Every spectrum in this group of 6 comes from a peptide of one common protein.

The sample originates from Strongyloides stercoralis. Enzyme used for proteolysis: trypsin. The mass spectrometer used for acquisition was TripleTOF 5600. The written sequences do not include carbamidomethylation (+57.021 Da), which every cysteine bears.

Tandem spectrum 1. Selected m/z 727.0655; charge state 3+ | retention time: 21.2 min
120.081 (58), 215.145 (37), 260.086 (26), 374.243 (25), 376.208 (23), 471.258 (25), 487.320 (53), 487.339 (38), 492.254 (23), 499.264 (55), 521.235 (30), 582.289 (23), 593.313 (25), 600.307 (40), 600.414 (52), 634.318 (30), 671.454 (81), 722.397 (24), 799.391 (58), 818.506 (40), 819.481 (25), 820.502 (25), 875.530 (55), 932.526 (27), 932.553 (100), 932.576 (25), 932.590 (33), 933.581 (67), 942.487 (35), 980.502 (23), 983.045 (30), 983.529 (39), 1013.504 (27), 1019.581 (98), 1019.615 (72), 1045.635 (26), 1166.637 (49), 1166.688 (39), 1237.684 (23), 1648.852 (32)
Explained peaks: 374.243 -> y3 +NIK | 487.320 -> y4 +L | 600.414 -> y5 +I | 671.454 -> y6 +A | 818.506 -> y7 +F | 875.530 -> y8 +G | 932.553 -> y9 +G | 1019.581 -> y10 +S | 1166.637 -> y11 +F | 1237.684 -> y12 +A | 983.045 -> y19 2+ | 600.307 -> b6 | 942.487 -> b9 +ITQ | 582.289 -> b6-H2O | 120.081 -> imm. F
Candidates, best first:
#1 ITPSSNITQAFSGGFAILNIK	very high, 99%

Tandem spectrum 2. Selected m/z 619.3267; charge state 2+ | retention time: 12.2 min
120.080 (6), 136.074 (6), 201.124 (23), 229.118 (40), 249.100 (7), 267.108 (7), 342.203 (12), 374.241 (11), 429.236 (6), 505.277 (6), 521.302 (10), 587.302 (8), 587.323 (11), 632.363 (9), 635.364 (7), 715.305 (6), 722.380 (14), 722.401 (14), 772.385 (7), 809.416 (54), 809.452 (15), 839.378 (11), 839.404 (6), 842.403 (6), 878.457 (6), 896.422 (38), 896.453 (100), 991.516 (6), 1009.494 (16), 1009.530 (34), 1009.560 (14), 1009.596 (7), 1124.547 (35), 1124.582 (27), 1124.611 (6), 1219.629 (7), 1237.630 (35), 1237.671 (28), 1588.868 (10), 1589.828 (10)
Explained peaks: 374.241 -> y3 +NLK | 521.302 -> y4 +F | 722.380 -> y6 +SN | 809.416 -> y7 +S | 896.453 -> y8 +S | 1009.530 -> y9 +I | 505.277 -> y9 2+ | 1124.547 -> y10 +D | 229.118 -> b2 +ID | 342.203 -> b3 +I | 429.236 -> b4 +S | 991.516 -> y9-H2O | 201.124 -> a2 | 120.080 -> imm. F
Candidates, best first:
#1 IDISSSNFNLK	very high, 99%

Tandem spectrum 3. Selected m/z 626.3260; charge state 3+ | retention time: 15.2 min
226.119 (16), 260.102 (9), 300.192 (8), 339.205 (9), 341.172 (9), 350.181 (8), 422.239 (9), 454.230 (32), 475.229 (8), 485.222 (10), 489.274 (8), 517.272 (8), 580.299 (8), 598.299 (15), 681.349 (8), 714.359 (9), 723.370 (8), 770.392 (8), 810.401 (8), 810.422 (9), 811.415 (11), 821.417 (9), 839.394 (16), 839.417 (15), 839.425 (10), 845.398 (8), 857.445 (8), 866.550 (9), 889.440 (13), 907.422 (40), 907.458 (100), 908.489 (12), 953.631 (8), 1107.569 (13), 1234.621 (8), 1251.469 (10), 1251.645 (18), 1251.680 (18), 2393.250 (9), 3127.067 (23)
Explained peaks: 489.274 -> y4 | 723.370 -> y6 +SF | 810.401 -> y7 +S | 907.458 -> y8 +P | 454.230 -> y8 2+ | 1107.569 -> y10 +SL | 889.440 -> y16 2+ | 260.102 -> b2 +VC | 485.222 -> b4 +PQ | 598.299 -> b5 +I | 770.392 -> b7 +TA | 580.299 -> b5-H2O | 681.349 -> b6-H2O | 839.417 -> b8-H2O | 226.119 -> int. PQ | 339.205 -> int. PQI
Candidates, best first:
#1 VCPQITASLPSSFDNIK	very high, 99%

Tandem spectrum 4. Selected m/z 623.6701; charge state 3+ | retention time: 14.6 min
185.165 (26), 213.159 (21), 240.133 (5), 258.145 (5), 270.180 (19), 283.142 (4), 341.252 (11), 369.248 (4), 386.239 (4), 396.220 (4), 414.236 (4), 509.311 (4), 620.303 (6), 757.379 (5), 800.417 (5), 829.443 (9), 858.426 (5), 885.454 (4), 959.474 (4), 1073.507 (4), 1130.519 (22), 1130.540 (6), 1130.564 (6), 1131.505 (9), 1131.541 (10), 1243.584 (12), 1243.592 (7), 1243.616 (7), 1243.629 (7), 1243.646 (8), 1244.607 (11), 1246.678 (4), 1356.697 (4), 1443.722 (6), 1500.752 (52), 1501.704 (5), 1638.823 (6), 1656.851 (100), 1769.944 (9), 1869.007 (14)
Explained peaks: 620.303 -> y5 | 757.379 -> y6 +H | 858.426 -> y7 +T | 959.474 -> y8 +T | 1073.507 -> y9 +N | 1130.519 -> y10 +G | 1243.616 -> y11 +L | 1356.697 -> y12 +I | 1443.722 -> y13 +S | 1500.752 -> y14 +G | 800.417 -> y15 2+ +V | 1656.851 -> y16 +G | 1769.944 -> y17 +L | 885.454 -> y17 2+ | 213.159 -> b2 +VL | 270.180 -> b3 +G | 369.248 -> b4 +V | 1638.823 -> y16-H2O | 185.165 -> a2 | 1869.007 -> precursor | 258.145 -> int. GSI
Candidates, best first:
#1 VLGVGSILGNTTHEASWK	very high, 99%

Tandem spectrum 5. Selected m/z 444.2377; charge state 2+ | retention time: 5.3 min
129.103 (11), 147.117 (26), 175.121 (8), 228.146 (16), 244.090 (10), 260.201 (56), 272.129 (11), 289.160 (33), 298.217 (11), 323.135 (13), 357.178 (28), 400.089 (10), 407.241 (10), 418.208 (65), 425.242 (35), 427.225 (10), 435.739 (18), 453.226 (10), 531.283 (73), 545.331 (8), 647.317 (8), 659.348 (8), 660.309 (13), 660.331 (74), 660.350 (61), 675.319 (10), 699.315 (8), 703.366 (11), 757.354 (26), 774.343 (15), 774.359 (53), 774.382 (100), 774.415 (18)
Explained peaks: 175.121 -> y1 +R | 289.160 -> y2 +N | 418.208 -> y3 +E | 531.283 -> y4 +I | 660.331 -> y5 +E | 774.382 -> y6 +N | 357.178 -> b3 +INE | 757.354 -> y6-NH3 | 453.226 -> b4-NH3
Candidates, best first:
#1 INEIENR	very high, 99%

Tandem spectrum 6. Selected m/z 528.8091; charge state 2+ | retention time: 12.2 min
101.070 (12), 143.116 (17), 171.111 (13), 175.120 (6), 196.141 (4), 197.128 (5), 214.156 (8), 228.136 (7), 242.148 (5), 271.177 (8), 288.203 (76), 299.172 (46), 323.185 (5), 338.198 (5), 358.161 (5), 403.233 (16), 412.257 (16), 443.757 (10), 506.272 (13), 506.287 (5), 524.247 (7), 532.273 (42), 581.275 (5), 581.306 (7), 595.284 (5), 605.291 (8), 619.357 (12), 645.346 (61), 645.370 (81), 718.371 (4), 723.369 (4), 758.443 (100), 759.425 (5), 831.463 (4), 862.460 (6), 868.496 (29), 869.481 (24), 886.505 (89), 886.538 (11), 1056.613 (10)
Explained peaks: 175.120 -> y1 +R | 288.203 -> y2 +L | 403.233 -> y3 +D | 532.273 -> y4 +E | 645.346 -> y5 +I | 323.185 -> y5 2+ | 758.443 -> y6 +I | 886.505 -> y7 +Q | 443.757 -> y7 2+ | 171.111 -> b2 +AV | 299.172 -> b3 +Q | 412.257 -> b4 +I | 868.496 -> y7-H2O | 869.481 -> y7-NH3 | 143.116 -> a2 | 271.177 -> a3 | 1056.613 -> precursor | 228.136 -> int. VQ | 358.161 -> int. IED | 101.070 -> imm. Q
Candidates, best first:
#1 AVQIIEDLR	very high, 99%

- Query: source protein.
  Ig-like domain-containing protein (A0A913I9R6).